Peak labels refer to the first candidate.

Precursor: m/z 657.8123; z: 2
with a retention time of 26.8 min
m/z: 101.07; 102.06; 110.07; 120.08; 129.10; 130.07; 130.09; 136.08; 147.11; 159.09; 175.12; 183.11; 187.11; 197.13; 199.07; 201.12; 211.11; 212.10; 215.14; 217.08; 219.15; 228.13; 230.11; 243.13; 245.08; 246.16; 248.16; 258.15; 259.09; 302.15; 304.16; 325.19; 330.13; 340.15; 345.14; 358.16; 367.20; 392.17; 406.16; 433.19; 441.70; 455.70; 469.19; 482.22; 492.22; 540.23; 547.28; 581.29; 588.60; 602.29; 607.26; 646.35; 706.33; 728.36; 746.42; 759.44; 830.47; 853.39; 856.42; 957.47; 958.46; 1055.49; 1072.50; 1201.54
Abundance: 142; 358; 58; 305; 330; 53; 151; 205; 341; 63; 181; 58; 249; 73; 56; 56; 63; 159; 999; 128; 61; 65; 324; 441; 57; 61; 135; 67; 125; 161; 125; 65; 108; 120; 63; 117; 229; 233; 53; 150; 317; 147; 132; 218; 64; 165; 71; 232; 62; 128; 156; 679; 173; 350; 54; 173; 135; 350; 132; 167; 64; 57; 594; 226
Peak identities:
147.11	y1 +K
367.20	y3 +GY
482.22	y4 +D
581.29	y5 +V
728.36	y6 +F
856.42	y7 +Q
957.47	y8 +T
1072.50	y9 +D
1201.54	y10 +E
243.13	b2 +LE
358.16	b3 +D
129.10	y1-H2O
130.09	y1-NH3
340.15	b3-H2O
215.14	a2
199.07	internal DT-H2O
212.10	internal TQ-H2O
217.08	internal DT
230.11	internal TQ
245.08	internal ED
345.14	internal DTQ
101.07	immonium Q
102.06	immonium E
120.08	immonium F
136.08	immonium Y
Top candidate: LEDTQFVDGYK
Confidence in the match: near certain
Modified residues: none; Molecular formula: C59H87N13O21; Matched intensity: 55%; Bond coverage: 9 of 10; Protein: GTPase-activating protein and VPS9 domain-containing protein 1 (GAPVD1, Q14C86); Organism: Homo sapiens; Measured neutral mass: 1313.610 Da; Order not shown by the fragments: G9-Y10

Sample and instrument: The origin of the sample is Homo sapiens. Fragment ions were generated by HCD.